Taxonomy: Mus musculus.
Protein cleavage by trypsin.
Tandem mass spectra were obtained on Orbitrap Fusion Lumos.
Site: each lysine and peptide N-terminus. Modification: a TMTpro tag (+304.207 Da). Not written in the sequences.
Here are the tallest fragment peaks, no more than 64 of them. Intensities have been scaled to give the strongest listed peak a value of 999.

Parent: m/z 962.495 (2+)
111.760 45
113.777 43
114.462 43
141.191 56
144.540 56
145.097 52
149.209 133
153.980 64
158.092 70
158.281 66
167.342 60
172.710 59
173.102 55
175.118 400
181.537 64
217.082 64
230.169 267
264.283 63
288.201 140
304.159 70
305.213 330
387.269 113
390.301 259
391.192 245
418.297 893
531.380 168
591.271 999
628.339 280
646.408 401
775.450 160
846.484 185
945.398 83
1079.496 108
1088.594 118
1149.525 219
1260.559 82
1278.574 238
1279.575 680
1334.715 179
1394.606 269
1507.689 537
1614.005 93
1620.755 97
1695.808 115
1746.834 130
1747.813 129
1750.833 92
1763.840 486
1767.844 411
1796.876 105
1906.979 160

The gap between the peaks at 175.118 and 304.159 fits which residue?
The observed gap, 129.041, agrees with the residue mass of glutamate (E), 129.043.

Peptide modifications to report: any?
No.

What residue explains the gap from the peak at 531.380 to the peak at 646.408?
The residue matching the gap of 115.028 is aspartate (D), residue mass 115.027.

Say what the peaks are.
y1 +R (175.118); y2 +E (304.159); y3 +S (391.192); y5 +AE (591.271); y11 (1149.525); y12 +E (1278.574); b1 +I (418.297); b2 +L (531.380); b3 +D (646.408); b4 +E (775.450); b5 +A (846.484); y1-17 (158.092); y12-18 (1260.559); a1 (390.301); internal ES (217.082); intact tag (305.213)

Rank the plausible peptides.
ILDEATSALDAESER
Posterior probability: 99%

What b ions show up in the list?
b1, b2, b3, b4 and b5.